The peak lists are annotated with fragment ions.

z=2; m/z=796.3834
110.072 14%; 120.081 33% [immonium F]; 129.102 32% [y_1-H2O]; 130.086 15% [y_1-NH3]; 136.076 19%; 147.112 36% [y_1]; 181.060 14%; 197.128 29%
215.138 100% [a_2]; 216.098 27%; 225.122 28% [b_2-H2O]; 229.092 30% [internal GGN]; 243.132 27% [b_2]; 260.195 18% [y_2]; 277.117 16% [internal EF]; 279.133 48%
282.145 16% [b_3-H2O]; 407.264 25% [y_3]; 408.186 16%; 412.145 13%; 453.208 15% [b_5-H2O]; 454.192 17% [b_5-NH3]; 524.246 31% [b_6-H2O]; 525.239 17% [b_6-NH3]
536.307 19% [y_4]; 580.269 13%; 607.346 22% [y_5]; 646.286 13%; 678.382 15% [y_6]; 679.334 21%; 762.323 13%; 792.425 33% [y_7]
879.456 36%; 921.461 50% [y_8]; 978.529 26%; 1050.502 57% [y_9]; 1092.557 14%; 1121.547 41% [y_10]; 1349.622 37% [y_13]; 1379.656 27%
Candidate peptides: {"EIGGNAEENAAEFLK": 0.99}
Mods: none
Chemical formula: C68H106N18O26
Calculated monoisotopic mass: 1590.7526 Da
Mass error: -0.2 ppm
Share of listed intensity explained: 68%
Bonds covered: 11 of 14
From protein: Succinate--CoA ligase [ADP/GDP-forming] subunit alpha, mitochondrial (SUCLG1, P53597)
Residues: 257-271

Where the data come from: Taxon: Homo sapiens. Sample conditions: strain: K562; treatment: none (nuclear proteome); extract: nuclear extract, FASP digest; method: label-free, SAX fractionation; fraction: SAX pH 3. Fragmentation used: HCD.